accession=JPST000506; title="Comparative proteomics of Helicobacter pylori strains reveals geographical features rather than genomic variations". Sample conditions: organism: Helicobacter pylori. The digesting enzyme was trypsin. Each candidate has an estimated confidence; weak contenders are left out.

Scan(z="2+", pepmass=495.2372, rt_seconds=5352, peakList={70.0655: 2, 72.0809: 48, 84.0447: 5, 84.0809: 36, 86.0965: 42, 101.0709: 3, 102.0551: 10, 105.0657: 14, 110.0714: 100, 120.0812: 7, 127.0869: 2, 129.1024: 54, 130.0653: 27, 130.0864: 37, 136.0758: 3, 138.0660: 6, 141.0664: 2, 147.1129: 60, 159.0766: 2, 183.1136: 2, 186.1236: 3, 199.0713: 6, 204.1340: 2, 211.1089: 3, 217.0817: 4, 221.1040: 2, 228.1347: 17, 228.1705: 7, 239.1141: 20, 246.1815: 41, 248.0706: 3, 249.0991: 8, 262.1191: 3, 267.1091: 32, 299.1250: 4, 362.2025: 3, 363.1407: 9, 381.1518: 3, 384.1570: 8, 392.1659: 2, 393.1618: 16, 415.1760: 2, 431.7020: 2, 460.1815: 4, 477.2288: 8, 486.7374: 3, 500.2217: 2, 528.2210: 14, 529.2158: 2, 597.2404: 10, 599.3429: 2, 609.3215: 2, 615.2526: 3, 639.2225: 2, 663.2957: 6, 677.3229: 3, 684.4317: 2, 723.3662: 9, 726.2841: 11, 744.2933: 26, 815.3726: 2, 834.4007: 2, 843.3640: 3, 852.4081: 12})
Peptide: HENFSEVK
Conf.: high, 99%
PTMs: none | Error: -1.6 ppm | Explained intensity: 74% | Backbone bonds with an ion: 7 of 7 | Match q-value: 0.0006 | Observed mass: 988.460 Da | Stretches of unproven order: none
Ions assigned: 147.1129 is y1 | 246.1815 is y2 | 609.3215 is y5 | 723.3662 is y6 | 852.4081 is y7 | 267.1091 is b2 | 381.1518 is b3 | 528.2210 is b4 | 615.2526 is b5 | 744.2933 is b6 | 843.3640 is b7 | 129.1024 is y1-H2O | 130.0864 is y1-NH3 | 228.1705 is y2-H2O | 834.4007 is y7-H2O | 249.0991 is b2-H2O | 363.1407 is b3-H2O | 597.2404 is b5-H2O | 299.1250 is b5-H2O²⁺ | 726.2841 is b6-H2O | 239.1141 is a2 | 500.2217 is a4 | 815.3726 is a7 | 199.0713 is SE-H2O internal | 217.0817 is SE internal | 262.1191 is NF internal | 72.0809 is Imm-V | 84.0447 is Imm-E-H2O | 84.0809 is Imm-K-NH3 | 102.0551 is Imm-E | 110.0714 is Imm-H | 120.0812 is Imm-F